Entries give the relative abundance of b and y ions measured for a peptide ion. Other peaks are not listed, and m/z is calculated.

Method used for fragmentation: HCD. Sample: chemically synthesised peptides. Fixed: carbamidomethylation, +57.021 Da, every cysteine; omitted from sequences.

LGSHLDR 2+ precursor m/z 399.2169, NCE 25
```text
171.1128/15% = b2
175.1190/19% = y1
258.1448/2% = b3
270.6481/53% = y4^2
290.1459/9% = y2
314.1641/62% = y5^2
342.6748/100% = y6^2
395.2037/5% = b4
403.2299/29% = y3
508.2878/1% = b5
540.2889/21% = y4
623.3148/7% = b6
627.3209/23% = y5
684.3423/57% = y6
```

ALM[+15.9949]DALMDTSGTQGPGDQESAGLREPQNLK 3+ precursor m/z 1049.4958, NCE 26
```text
185.1284/6% = b2
447.1908/20% = b4
518.2279/45% = b5
599.3511/11% = y5
631.3120/26% = b6
735.3890/6% = y13^2
762.3525/9% = b7
869.9396/19% = y16^2
898.4503/43% = y17^2
962.4796/11% = y18^2
978.4271/11% = b9
1013.0034/10% = y19^2
1041.5142/42% = y20^2
1085.0302/34% = y21^2
1135.5540/43% = y22^2
1193.0675/61% = y23^2
1258.5878/100% = y24^2
1315.1298/44% = y25^2
1350.6483/16% = y26^2
1469.7706/11% = y13
```

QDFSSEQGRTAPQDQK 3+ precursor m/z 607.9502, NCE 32
```text
147.1128/14% = y1
244.0928/20% = b2
275.1714/41% = y2
308.1585/5% = y5^2
390.1983/8% = y3
391.1612/4% = b3
500.7621/13% = y9^2
518.2569/2% = y4
564.7914/23% = y10^2
604.2706/2% = b11^2
615.3097/34% = y5
629.3127/29% = y11^2
672.8287/72% = y12^2
686.3468/3% = y6
716.3448/100% = y13^2
774.3397/4% = b14^2
787.3945/4% = y7
789.8790/48% = y14^2
838.3690/5% = b15^2
847.3925/19% = y15^2
1000.5170/3% = y9
1304.5865/8% = b12
```

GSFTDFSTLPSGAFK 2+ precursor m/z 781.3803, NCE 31
```text
145.0608/1% = b2
147.1128/4% = y1
292.1292/5% = b3
294.1812/9% = y2
365.2183/2% = y3
393.1768/8% = b4
422.2398/7% = y4
508.2038/5% = b5
509.2718/6% = y5
606.3246/100% = y6
655.2722/3% = b6
719.4086/22% = y7
742.3043/1% = b7
820.4564/23% = y8
907.4883/53% = y9
1054.5568/31% = y10
1169.5837/24% = y11
1270.6313/14% = y12
```

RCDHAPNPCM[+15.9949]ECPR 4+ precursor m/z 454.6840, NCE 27
```text
136.5895/1% = y2^2
175.1190/3% = y1
272.1717/15% = y2
284.4574/1% = b7^3
285.1161/16% = b4^2
316.8083/12% = b8^3
317.1390/4% = b2
320.6346/13% = b5^2
354.6438/1% = y5^2
369.1610/2% = b6^2
370.1519/1% = b9^3
419.1637/1% = b10^3
426.1825/100% = b7^2
432.2024/17% = y3
474.7089/11% = b8^2
483.1855/19% = y7^2
554.7242/11% = b9^2
561.2449/32% = y4
569.2249/7% = b4
628.2419/5% = b10^2
640.2620/22% = b5
692.7632/5% = b11^2
708.2803/29% = y5
851.3577/5% = b7
868.3110/4% = y6
```

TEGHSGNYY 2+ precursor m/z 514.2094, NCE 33
```text
182.0812/100% = y1
231.0975/16% = b2
342.1408/6% = b7^2
345.1445/20% = y2
425.1779/24% = b4
512.2100/16% = b5
569.2314/11% = b6
603.2409/3% = y5
683.2744/99% = b7
797.3213/9% = y7
846.3376/41% = b8
926.3639/2% = y8
```

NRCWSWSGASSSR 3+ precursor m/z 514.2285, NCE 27
```text
175.1190/6% = y1
216.0946/5% = b3^2
254.1297/4% = y5^2
262.1510/3% = y2
271.1513/2% = b2
309.1343/2% = b4^2
326.1565/8% = y7^2
349.1830/12% = y3
352.6503/4% = b5^2
419.1961/6% = y8^2
431.1820/7% = b3
436.2150/54% = y4
445.6899/5% = b6^2
489.2060/3% = b7^2
507.2521/30% = y5
517.7167/3% = b8^2
564.2736/100% = y6
617.2613/19% = b4
651.3057/100% = y7
704.2933/58% = b5
837.3849/16% = y8
890.3726/21% = b6
924.4170/4% = y9
977.4047/4% = b7
1034.4261/3% = b8
```

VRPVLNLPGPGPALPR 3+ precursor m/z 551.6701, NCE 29
```text
175.1190/1% = y1
256.1768/2% = b2
272.1717/6% = y2
277.1765/12% = y5^2
283.1947/1% = b5^2
305.6872/2% = y6^2
340.2161/13% = b6^2
354.2136/53% = y7^2
385.2558/2% = y3
396.7581/9% = b7^2
431.2507/100% = y9^2
445.2845/2% = b8^2
452.2980/4% = b4
456.2929/2% = y4
473.7953/1% = b9^2
487.7927/6% = y10^2
522.3217/1% = b10^2
550.8324/1% = b11^2
553.3456/21% = y5
565.3820/10% = b5
610.3671/14% = y6
634.8773/1% = b13^2
679.4250/73% = b6
699.4168/1% = y14^2
707.4199/30% = y7
764.4413/23% = y8
792.5090/69% = b7
861.4941/67% = y9
946.5833/15% = b9
974.5782/1% = y10
1100.6575/2% = b11
```

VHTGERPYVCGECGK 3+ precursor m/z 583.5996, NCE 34
```text
147.1128/57% = y1
204.1343/56% = y2
237.1346/63% = b2
364.1649/34% = y3
550.2290/7% = y5
706.3083/29% = y12^2
710.2596/10% = y6
756.8322/100% = y13^2
825.3616/6% = y14^2
1069.4441/9% = y9
```

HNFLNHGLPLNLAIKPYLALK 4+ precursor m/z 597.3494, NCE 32
```text
147.1128/42% = y1
252.1091/21% = b2
260.1969/15% = y2
331.2340/6% = y3
352.7207/3% = y6^2
382.1854/35% = b6^2
399.1775/7% = b3
410.6961/100% = b7^2
416.7682/9% = y7^2
419.8878/3% = b11^3
444.3181/3% = y4
457.5825/3% = b12^3
467.2381/63% = b8^2
473.3102/3% = y8^2
485.3095/7% = y13^3
512.2616/9% = b4
515.7645/8% = b9^2
572.3065/19% = b10^2
587.6977/15% = y16^3
607.3813/4% = y5
622.3923/13% = y11^2
626.3045/28% = b5
629.3280/78% = b11^2
648.3599/6% = b17^3
678.9343/5% = y12^2
685.8701/38% = b12^2
704.4341/71% = y6
709.7336/9% = b19^3
712.4295/10% = y19^3
721.3886/45% = b13^2
727.4607/93% = y13^2
750.4438/20% = y20^3
777.9306/8% = b14^2
784.0027/10% = y14^2
812.5134/17% = y15^2
832.5291/22% = y7
933.4689/16% = b8
945.6132/17% = y8
1016.6503/11% = y9
1129.7344/4% = y10
```